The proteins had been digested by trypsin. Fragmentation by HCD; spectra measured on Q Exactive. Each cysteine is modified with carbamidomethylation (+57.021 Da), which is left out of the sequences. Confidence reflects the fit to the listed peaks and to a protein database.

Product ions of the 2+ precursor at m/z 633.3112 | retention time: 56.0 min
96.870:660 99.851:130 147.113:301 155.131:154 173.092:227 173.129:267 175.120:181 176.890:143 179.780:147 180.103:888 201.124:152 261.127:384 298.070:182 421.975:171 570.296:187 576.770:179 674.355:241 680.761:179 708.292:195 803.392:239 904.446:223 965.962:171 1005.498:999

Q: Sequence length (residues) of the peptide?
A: Number of residues: 11.

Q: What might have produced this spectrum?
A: IM(ox)TTESNNLAR, probability 99%

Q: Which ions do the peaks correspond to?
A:
| m/z | ion |
|---|---|
| 175.120 | y1 |
| 261.127 | b2 |
| 570.296 | y5-NH3 |
| 576.770 | y10 2+ |
| 674.355 | y6 |
| 803.392 | y7 |
| 904.446 | y8 |
| 1005.498 | y9 |

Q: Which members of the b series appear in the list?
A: b2.